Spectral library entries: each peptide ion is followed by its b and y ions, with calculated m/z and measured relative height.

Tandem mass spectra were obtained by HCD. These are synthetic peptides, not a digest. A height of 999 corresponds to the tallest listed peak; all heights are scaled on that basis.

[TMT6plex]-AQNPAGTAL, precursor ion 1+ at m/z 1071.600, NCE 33
301.207 250 b1
429.266 330 b2
529.298 220 y6
543.309 999 b3
640.362 190 b4
711.399 300 b5
768.420 220 b6
869.468 360 b7
940.505 220 b8

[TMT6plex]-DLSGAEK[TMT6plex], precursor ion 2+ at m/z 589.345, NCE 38
345.197 979 b1
376.276 999 y1
458.281 380 b2
505.318 170 y2
602.335 160 b4
633.377 350 y4
673.372 190 b5
720.409 509 y5
802.414 280 b6
833.493 460 y6

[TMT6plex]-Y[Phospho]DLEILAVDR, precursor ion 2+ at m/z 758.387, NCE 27
175.119 999 y1
290.146 130 y2
389.214 110 y3
460.251 180 y4
573.336 160 y5
588.227 460 b2
686.420 250 y6
701.311 80 b3
830.353 270 b4
928.546 410 y8
943.438 260 b5
1056.522 240 b6
1127.559 120 b7
1226.627 90 b8
1341.654 420 b9

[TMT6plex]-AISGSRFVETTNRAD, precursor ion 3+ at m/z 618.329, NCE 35
134.045 143 y1
205.082 190 y2
301.207 333 b1
401.243 999 b6 2+
414.291 428 b2
474.777 143 b7 2+
475.226 95 y4
501.323 285 b3
524.311 285 b8 2+
558.345 333 b4
576.274 333 y5
588.832 951 b9 2+
639.356 523 b10 2+
645.377 238 b5
677.321 951 y6
689.880 428 b11 2+
720.347 333 y13 2+
746.901 618 b12 2+
776.889 380 y14 2+
806.364 761 y7
905.432 476 y8
1052.501 428 y9